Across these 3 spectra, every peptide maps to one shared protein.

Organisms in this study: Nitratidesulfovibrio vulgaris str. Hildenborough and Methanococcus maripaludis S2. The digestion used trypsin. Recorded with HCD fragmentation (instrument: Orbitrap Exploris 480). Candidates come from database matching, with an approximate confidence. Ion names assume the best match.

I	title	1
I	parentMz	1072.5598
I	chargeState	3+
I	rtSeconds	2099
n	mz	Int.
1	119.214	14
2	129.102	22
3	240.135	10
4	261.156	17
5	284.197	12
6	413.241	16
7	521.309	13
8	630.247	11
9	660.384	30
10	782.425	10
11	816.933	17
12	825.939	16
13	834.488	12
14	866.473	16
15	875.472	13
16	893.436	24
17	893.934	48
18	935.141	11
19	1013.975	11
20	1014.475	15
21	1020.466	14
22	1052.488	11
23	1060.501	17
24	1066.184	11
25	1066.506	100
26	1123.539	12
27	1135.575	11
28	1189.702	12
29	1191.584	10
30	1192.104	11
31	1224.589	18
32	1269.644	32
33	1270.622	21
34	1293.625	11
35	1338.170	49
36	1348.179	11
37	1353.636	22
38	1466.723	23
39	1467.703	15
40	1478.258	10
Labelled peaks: 129.102 = y1-H2O+ | 261.156 = y2+ | 284.197 = b3+ | 413.241 = b4+ | 521.309 = y4+ | 660.384 = b6-H2O+ | 782.425 = b15++ | 816.933 = b16-H2O++ | 825.939 = b16++ | 834.488 = b8+ | 866.473 = b17-H2O++ | 875.472 = b17++ | 1013.975 = y18++ | 1014.475 = y18++ isotope | 1123.539 = y9+ | 1189.702 = b11+ | 1191.584 = y21++ | 1224.589 = y10+ | 1269.644 = y23++ | 1338.170 = y24++ | 1348.179 = b25++ | 1353.636 = y11+ | 1466.723 = y12+ | 1478.258 = b27++
Call: GILEKHGVELLGSTESVIETSEDRDLFNK
Conf.: 0.99

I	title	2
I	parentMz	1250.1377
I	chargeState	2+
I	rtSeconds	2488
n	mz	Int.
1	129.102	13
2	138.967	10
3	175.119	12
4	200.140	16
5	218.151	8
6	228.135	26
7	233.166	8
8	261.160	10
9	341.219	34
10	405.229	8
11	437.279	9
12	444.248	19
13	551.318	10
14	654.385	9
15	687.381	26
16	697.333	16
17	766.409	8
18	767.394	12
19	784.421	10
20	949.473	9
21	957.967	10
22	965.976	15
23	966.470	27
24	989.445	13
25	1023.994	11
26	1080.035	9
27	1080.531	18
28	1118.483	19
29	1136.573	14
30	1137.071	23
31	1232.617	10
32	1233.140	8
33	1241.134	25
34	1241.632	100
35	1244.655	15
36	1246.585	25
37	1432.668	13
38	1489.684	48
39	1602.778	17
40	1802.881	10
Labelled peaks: 175.119 = y1+ | 200.140 = a2+ | 228.135 = b2+ | 341.219 = b3+ | 405.229 = y3+ | 437.279 = b4-NH3+ | 551.318 = b5-H2O+ | 697.333 = y5+ | 766.409 = b7-H2O+ | 767.394 = b7-NH3+ | 784.421 = b7+ | 965.976 = y15++ | 966.470 = y15++ isotope | 989.445 = y7+ | 1080.035 = y17++ | 1080.531 = y17++ isotope | 1118.483 = y8+ | 1136.573 = y18++ | 1137.071 = y18++ isotope | 1241.134 = p-H2O++ | 1241.632 = p-NH3++ | 1246.585 = y9+ | 1432.668 = y10+ | 1489.684 = y11+ | 1602.778 = y12+ | 1802.881 = y14+
Call: QVLIDQSLLGWKEYEYEVMR
Conf.: 0.99

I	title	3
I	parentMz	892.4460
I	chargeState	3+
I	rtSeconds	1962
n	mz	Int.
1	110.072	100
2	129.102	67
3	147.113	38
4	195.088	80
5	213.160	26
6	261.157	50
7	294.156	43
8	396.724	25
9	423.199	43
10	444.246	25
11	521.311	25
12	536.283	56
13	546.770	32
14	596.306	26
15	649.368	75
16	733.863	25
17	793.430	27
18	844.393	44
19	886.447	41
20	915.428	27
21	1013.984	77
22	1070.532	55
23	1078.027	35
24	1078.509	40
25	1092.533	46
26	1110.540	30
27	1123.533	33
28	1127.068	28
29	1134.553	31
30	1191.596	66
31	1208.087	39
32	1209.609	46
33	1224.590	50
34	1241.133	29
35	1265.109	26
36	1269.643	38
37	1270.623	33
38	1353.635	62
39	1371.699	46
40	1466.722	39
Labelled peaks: 110.072 = imm(H) | 129.102 = y1-H2O+ | 147.113 = y1+ | 195.088 = b2+ | 213.160 = int VI | 261.157 = y2+ | 294.156 = b3+ | 396.724 = y6++ | 423.199 = b4+ | 521.311 = y4+ | 536.283 = b5+ | 546.770 = b11-H2O++ | 596.306 = b12-H2O++ | 649.368 = b6+ | 733.863 = y12++ | 793.430 = b8+ | 886.447 = p-H2O+++ | 1013.984 = y18++ | 1070.532 = y19++ | 1078.027 = b20++ | 1092.533 = b11-H2O+ | 1110.540 = b11+ | 1123.533 = y9+ | 1127.068 = y20++ | 1134.553 = b21++ | 1191.596 = y21++ | 1208.087 = b22++ | 1209.609 = b12+ | 1224.590 = y10+ | 1241.133 = y22++ | 1265.109 = b23++ | 1269.643 = y23++ | 1353.635 = y11+ | 1466.722 = y12+
Call: HGVELLGSTESVIETSEDRDLFNK
Conf.: 0.99

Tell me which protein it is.
Carbamoyl phosphate synthase large chain (carB, Q6LYH8, Methanococcus maripaludis).

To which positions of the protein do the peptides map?
GILEKHGVELLGSTESVIETSEDRDLFNK (105-133), HGVELLGSTESVIETSEDRDLFNK (110-133), QVLIDQSLLGWKEYEYEVMR (202-221).

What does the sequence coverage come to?
49 of 1081 residues, which is 5%.